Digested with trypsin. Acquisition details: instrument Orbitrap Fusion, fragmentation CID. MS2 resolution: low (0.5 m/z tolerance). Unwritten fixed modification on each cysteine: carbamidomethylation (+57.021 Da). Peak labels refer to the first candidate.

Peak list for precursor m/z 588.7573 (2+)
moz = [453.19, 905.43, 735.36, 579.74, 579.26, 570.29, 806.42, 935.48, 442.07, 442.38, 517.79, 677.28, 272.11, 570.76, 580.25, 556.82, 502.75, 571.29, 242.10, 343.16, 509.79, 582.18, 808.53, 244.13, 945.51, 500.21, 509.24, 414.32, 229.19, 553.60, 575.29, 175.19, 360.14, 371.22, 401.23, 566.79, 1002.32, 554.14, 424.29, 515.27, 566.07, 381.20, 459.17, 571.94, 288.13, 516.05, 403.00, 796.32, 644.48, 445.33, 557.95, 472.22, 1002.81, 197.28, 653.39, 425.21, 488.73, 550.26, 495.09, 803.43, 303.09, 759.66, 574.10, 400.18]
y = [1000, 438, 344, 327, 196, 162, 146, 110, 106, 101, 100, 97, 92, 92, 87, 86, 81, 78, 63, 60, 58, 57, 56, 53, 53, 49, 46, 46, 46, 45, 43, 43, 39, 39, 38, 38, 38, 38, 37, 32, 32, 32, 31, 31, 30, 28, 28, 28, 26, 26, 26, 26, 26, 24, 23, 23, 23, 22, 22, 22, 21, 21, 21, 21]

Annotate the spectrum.
175.19 y1
677.28 y5
905.43 y7
453.19 y7 2+
502.75 y8 2+
272.11 b3
500.21 b5
1002.32 b9
244.13 a3
579.74 precursor-H2O 2+

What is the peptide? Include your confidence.
1) GDVPMNCVER, 0.98